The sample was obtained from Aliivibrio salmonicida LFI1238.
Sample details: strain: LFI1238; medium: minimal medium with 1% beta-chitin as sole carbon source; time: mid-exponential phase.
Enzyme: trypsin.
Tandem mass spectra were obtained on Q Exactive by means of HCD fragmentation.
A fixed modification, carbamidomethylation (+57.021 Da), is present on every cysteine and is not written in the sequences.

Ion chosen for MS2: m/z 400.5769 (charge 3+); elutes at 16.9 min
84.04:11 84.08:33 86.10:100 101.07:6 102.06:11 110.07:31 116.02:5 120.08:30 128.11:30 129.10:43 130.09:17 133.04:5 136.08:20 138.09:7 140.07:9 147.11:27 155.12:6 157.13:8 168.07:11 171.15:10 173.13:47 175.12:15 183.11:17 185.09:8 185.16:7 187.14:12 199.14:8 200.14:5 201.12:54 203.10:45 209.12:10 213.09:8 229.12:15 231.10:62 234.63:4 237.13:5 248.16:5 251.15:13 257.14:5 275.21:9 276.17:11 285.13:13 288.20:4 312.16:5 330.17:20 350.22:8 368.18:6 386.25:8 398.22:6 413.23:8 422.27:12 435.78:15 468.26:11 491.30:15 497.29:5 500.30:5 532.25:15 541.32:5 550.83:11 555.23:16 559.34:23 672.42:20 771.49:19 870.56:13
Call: VTEVVIHFKK
Assignment confidence: secure, 99%
Chemical formula: C57H94N14O14
Calculated monoisotopic mass: 1198.7074 Da
Mass error: +1.2 ppm
Backbone bonds with an ion: 9 of 9
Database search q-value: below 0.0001
Protein match: Glucose-6-phosphate 1-dehydrogenase (zwf, B6ERV7)
Location: 350-359
Protein's organism: Aliivibrio salmonicida
Fragment annotation:
84.04  imm. E-H2O
84.08  imm. K-NH3
86.10  imm. L/I
102.06  imm. E
110.07  imm. H
120.08  imm. F
129.10  y1-H2O
130.09  y1-NH3
147.11  y1
171.15  VV-CO internal
173.13  a2
183.11  b2-H2O
199.14  VV internal
201.12  b2
203.10  TE-CO internal
213.09  TE-H2O internal
229.12  EV internal
231.10  TE internal
251.15  IH internal
257.14  HF-CO internal
275.21  y2
276.17  FK internal
285.13  HF internal
312.16  b3-H2O
330.17  b3
350.22  VIH internal
386.25  y6^2
398.22  IHF internal
413.23  HFK internal
422.27  y3
435.78  y7^2
491.30  y8-H2O^2
497.29  VIHF internal
500.30  y8^2
541.32  y4-H2O
550.83  y9^2
559.34  y4
672.42  y5
771.49  y6
870.56  y7